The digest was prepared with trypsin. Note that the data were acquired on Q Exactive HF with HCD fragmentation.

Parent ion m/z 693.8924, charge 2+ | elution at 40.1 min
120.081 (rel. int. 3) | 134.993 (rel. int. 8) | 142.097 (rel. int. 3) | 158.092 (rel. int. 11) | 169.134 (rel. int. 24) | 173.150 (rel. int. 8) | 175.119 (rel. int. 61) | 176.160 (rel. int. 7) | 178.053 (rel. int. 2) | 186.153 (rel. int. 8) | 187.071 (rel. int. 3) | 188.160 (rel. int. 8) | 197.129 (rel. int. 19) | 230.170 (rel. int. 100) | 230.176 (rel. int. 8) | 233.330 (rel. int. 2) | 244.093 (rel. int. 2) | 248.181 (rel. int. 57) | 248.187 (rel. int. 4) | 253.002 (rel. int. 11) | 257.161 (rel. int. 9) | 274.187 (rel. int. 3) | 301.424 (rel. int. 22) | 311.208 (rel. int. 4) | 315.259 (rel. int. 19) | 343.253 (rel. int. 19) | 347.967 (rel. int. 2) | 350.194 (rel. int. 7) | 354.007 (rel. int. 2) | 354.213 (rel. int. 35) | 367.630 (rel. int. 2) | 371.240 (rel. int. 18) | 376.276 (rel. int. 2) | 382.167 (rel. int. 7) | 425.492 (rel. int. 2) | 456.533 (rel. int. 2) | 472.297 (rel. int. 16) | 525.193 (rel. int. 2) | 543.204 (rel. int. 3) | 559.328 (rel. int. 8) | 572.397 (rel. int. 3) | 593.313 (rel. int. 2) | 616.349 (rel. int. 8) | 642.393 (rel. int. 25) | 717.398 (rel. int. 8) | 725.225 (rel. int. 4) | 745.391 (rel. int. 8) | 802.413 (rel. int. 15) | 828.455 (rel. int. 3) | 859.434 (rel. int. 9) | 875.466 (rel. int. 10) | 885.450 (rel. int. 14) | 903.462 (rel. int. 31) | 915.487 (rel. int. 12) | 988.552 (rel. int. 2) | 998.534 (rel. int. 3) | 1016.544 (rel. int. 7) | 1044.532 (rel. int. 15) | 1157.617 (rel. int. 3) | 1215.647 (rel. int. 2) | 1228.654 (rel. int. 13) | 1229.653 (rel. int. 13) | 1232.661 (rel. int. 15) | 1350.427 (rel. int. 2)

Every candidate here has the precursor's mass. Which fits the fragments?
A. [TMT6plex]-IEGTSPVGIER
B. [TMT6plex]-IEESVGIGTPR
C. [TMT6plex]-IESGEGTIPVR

The answer is C. Count of matched b and y ions: 6 for A, 5 for B and 15 for C.

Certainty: almost certain
Peak identities:
ion	m/z
y1-NH3	158.092
int PV-CO	169.134
y1	175.119
int GE	187.071
int PV	197.129
intact tag	230.170
int GEG	244.093
y2-NH3	257.161
y2	274.187
a1	315.259
b1	343.253
y3-NH3	354.213
y3	371.240
b2	472.297
b3	559.328
b4	616.349
y6	642.393
a5	717.398
b5	745.391
b6	802.413
y8	828.455
a7	875.466
b7-H2O	885.450
b7	903.462
y9	915.487
a8	988.552
b8-H2O	998.534
b8	1016.544
y10	1044.532